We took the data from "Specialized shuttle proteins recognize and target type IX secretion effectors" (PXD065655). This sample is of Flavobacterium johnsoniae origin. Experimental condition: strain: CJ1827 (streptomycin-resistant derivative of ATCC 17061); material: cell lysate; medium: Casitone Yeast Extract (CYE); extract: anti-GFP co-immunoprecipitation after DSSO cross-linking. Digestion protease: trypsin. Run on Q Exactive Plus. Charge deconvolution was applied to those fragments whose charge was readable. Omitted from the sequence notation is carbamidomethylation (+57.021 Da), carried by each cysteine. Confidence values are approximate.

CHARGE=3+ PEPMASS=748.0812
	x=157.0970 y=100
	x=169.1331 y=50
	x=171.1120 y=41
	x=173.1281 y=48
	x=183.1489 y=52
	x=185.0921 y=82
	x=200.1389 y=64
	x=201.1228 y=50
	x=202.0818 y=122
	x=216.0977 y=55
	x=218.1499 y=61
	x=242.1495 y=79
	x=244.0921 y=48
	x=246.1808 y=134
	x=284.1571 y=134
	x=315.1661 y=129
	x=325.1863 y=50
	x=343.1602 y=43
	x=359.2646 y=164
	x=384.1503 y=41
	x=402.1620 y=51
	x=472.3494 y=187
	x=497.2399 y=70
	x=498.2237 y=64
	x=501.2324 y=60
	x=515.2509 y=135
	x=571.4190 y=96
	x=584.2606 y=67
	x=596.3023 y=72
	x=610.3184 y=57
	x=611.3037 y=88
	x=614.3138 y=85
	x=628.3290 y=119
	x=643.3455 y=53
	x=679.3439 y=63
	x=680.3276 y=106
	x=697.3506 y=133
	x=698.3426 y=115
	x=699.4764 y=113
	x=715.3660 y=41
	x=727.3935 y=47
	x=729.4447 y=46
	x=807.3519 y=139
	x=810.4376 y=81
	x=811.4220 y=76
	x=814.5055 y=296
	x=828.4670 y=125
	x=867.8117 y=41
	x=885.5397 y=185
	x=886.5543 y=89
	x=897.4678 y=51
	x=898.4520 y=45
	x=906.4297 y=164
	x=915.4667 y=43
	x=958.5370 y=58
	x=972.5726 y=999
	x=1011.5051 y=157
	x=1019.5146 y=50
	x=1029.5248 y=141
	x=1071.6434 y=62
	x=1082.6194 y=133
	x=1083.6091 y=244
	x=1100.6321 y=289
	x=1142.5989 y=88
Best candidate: VGNTE[+14.0157]LSISNLQSADQVLLVK
Confidence: fairly high, 85%
PTMs: methylation on E5
Molecular formula: C97H168N26O34
Precursor error: +0.1 ppm
Share of listed intensity explained: 73%
Backbone bonds with an ion: 15 of 20
Protein's organism: Flavobacterium johnsoniae
Observed mass: 2241.222 Da
Stretches of unproven order: V1-G2, N3-E5, I8-S9, V20-K21
Ions assigned: {"246.1808": "y2", "359.2646": "y3", "472.3494": "y4", "571.4190": "y5", "699.4764": "y6", "814.5055": "y7", "885.5397": "y8", "972.5726": "y9", "1100.6321": "y10", "157.0970": "b2", "515.2509": "b5", "628.3290": "b6", "715.3660": "b7", "915.4667": "b9", "1029.5248": "b10", "1142.5989": "b11", "1082.6194": "y10-H2O", "1083.6091": "y10-NH3", "497.2399": "b5-H2O", "498.2237": "b5-NH3", "610.3184": "b6-H2O", "611.3037": "b6-NH3", "697.3506": "b7-H2O", "698.3426": "b7-NH3", "810.4376": "b8-H2O", "811.4220": "b8-NH3", "897.4678": "b9-H2O", "898.4520": "b9-NH3", "1011.5051": "b10-H2O", "173.1281": "int(LS-CO)", "201.1228": "int(LS)", "202.0818": "int(SN)", "216.0977": "int(NT)", "242.1495": "int(LQ)", "244.0921": "int(DQ)", "315.1661": "int(ISN)", "343.1602": "int(DQV)", "402.1620": "int(QSAD)"}